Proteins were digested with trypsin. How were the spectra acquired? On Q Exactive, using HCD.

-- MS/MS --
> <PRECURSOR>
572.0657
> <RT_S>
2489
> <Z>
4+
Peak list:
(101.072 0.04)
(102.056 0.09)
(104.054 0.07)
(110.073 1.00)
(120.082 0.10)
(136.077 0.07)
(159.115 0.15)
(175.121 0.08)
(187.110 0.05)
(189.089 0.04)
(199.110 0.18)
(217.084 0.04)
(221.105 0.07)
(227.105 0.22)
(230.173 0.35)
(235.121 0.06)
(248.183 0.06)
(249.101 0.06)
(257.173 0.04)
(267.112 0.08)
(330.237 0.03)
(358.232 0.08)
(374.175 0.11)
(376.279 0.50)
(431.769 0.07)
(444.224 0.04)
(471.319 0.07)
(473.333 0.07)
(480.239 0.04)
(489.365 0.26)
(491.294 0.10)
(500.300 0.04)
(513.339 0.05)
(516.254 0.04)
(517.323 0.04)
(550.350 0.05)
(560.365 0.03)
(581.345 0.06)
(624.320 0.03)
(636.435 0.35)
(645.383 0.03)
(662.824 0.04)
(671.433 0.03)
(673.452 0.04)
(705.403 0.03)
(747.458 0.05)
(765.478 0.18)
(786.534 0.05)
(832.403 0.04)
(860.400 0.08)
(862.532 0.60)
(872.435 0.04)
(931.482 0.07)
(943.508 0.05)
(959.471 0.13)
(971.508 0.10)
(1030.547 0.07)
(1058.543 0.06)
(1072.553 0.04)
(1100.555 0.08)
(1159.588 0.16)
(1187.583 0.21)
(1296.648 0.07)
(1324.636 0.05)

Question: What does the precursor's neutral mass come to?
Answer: Multiplying (m/z − 1.00728) by 4 gives a neutral mass of 2284.234 Da.

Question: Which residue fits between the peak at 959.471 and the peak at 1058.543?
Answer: It works out to 99.072, which fits valine (V) (residue mass 99.068).

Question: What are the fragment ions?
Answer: 102.056 immonium E, 104.054 immonium M, 110.073 immonium H, 120.082 immonium F, 159.115 a(2), 187.110 b(2), 189.089 int. ST, 199.110 int. PE-CO, 217.084 int. SE, 227.105 int. PE, 230.173 intact tag, 235.121 int. HP, 249.101 int. EH-H2O, 267.112 int. EH, 374.175 int. PEF, 376.279 y(1), 431.769 y(5) 2+, 444.224 int. SEAR, 480.239 b(9) 2+, 489.365 y(2), 491.294 y(6)-H2O 2+, 500.300 y(6) 2+, 516.254 int. PSTMV, 636.435 y(3), 765.478 y(4), 862.532 y(5), 931.482 a(9), 959.471 b(9), 1030.547 a(10), 1058.543 b(10)

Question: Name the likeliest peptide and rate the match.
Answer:
1) VSEARPSTMVVEHPEFLK[TMT6plex], probability 99%

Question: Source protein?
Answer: Gelsolin (Gsn, P13020, Mus musculus), residues 42 to 59.

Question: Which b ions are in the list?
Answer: b2, b9 and b10.